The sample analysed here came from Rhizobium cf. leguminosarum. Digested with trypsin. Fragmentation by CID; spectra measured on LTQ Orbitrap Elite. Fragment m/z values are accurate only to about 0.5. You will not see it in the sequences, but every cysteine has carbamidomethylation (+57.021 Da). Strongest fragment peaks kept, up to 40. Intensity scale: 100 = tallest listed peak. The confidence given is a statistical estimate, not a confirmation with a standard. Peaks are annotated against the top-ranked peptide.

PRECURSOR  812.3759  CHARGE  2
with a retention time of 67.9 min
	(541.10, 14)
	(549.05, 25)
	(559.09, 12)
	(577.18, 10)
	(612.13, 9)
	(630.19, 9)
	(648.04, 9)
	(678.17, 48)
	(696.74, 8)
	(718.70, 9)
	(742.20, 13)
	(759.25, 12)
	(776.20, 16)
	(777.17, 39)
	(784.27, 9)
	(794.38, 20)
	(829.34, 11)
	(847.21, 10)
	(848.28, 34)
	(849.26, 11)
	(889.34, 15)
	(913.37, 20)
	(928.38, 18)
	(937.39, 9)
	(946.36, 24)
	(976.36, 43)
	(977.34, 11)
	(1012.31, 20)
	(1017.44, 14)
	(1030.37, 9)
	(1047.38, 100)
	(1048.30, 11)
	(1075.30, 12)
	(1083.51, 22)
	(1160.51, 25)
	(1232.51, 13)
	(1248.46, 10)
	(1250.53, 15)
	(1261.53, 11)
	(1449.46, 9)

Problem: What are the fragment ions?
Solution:
549.05 y4
559.09 b6-H2O
577.18 b6
630.19 b7-H2O
678.17 y5
696.74 y12++
759.25 b8-NH3 or y6-H2O
776.20 b8
777.17 y6
829.34 b9-H2O
847.21 b9
848.28 y7
849.26 y7 iso1
928.38 b10-H2O
946.36 b10
976.36 y8
977.34 y8 iso1
1030.37 y9-NH3
1047.38 y9
1048.30 y9 iso1
1075.30 b11
1160.51 y10
1261.53 y11
1449.46 b14

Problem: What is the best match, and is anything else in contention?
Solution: SGSMTIAQAVEENMR
Confidence: almost certain, 99%